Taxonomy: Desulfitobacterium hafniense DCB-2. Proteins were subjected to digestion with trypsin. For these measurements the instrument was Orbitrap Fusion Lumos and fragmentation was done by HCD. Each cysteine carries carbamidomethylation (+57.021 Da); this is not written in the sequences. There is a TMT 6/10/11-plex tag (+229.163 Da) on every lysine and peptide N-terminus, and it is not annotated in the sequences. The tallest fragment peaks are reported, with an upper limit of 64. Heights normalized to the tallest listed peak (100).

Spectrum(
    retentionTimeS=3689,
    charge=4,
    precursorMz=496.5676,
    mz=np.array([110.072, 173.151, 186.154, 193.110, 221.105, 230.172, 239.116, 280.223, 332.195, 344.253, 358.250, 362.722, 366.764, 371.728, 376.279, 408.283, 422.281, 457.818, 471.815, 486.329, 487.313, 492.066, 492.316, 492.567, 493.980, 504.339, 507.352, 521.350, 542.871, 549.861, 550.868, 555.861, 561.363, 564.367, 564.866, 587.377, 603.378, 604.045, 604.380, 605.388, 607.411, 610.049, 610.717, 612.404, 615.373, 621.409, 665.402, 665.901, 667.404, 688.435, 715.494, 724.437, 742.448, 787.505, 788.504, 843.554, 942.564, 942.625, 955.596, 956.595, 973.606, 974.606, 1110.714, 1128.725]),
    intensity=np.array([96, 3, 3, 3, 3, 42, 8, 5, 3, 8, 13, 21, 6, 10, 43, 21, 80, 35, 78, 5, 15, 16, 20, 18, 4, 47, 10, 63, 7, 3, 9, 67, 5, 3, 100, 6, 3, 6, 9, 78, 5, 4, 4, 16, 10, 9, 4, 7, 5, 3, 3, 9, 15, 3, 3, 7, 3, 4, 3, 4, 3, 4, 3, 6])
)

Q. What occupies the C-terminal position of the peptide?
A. Lysine (K)

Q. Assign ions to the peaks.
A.
y1 +K 376.279
y2 +Q 504.339
y3 +T 605.388
y4 +H 742.448
y4++ 371.728
y6 +SI 942.564
b3 +KGA 715.494
b3++ 358.250
b4 +Q 843.554
b4++ 422.281
b5 +V 942.625
b5++ 471.815
b6++ +V 521.350
b7 +S 1128.725
b7++ 564.866
b8++ +I 621.409
b10+++ +HT 493.980
y2-H2O 486.329
y2-NH3 487.313
y3-H2O 587.377
y4-H2O 724.437
y4-H2O++ 362.722
b7-H2O 1110.714
b7-H2O++ 555.861
b8-H2O++ 612.404
p-H2O++++ 492.066
p-NH3++++ 492.316
internal HT-H2O 221.105
internal HT 239.116
Imm-H 110.072
tag ion 230.172
p-NH3++++ M+1 492.567

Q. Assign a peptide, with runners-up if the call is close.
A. KGAQVVSIHTQK
Match confidence: confident, 99%

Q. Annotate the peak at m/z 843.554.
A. m/z 843.554 is due to b4, that is, the first 4 residues (KGAQ), charge 1+.

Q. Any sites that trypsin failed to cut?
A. After K1; 1 in total.

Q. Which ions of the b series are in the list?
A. b3, b4, b5, b6, b7, b8 and b10.

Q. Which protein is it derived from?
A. Cell division protein SepF (sepF, Q24TG6), residues 46 to 57.